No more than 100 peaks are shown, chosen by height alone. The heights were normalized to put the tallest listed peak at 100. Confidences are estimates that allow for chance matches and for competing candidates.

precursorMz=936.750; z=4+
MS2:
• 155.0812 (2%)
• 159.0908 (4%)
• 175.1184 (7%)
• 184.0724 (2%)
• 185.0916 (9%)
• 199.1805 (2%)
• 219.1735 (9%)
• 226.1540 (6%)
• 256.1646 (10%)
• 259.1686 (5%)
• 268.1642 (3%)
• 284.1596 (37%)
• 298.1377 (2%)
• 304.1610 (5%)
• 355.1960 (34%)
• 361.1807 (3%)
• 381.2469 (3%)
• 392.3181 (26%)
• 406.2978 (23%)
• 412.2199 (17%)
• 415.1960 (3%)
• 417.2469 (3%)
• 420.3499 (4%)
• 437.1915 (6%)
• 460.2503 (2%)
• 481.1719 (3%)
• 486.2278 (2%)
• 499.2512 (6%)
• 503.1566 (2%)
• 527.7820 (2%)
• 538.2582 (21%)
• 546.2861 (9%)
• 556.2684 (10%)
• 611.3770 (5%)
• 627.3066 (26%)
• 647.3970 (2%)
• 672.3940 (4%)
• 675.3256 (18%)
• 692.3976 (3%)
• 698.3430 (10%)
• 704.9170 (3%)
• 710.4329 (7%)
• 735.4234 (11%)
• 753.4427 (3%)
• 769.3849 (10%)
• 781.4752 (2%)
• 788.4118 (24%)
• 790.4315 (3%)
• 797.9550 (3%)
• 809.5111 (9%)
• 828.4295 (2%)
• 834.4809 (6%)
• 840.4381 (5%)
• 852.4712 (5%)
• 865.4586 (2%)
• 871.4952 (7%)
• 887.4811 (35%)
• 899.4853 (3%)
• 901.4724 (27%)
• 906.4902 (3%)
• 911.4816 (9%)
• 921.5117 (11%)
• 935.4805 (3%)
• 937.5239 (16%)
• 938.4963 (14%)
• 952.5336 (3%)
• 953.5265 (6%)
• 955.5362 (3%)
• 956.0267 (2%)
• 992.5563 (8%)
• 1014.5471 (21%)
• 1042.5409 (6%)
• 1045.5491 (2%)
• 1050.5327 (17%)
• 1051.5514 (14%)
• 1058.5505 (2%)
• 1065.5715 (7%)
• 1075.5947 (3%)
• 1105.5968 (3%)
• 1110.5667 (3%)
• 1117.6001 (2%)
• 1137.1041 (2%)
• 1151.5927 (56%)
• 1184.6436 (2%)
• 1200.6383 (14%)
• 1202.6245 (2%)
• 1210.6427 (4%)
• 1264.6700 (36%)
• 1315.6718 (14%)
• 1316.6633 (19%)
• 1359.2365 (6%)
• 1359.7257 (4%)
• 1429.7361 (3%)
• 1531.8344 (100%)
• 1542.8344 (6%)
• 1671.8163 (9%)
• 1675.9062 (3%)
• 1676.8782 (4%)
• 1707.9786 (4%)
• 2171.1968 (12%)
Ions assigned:
m/z 1531.8344: y13
m/z 1151.5927: y9
m/z 284.1596: b3
m/z 1264.6700: y10
m/z 887.4811: y7
m/z 355.1960: b4
m/z 627.3066: b8
m/z 788.4118: y6
m/z 538.2582: b7-H2O
m/z 675.3256: y5
m/z 1050.5327: y8
m/z 412.2199: b5
m/z 256.1646: a3
m/z 698.3430: b9
m/z 556.2684: b7
m/z 769.3849: b10
m/z 546.2861: y4
m/z 185.0916: b2
m/z 175.1184: y1
m/z 499.2512: b6
m/z 304.1610: y2
m/z 611.3770: internal PSSLLL
m/z 381.2469: internal PGLL
m/z 417.2469: y3
m/z 268.1642: internal PGL
m/z 155.0812: internal PG
Leading candidate: [+42.0106]-AAVAGSGAAAAPSSLLLVVGSEFGSPGLLTYVLEELER
How sure: 99%
Elemental formula: C168H271N41O55 | Backbone bonds with an ion: 20 of 37 | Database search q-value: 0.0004 | Organism: Homo sapiens | Observed mass: 3742.971 Da | Residues the ladder does not order: A1-A2, A11-S25, P26-L28

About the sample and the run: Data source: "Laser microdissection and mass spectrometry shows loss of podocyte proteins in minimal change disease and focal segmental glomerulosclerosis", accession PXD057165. Taxon: Homo sapiens. Sample details: material: kidney glomeruli (laser-microdissected, FFPE biopsy); clinical group: membranous nephropathy. The sample was digested using trypsin. The instrument was Q Exactive.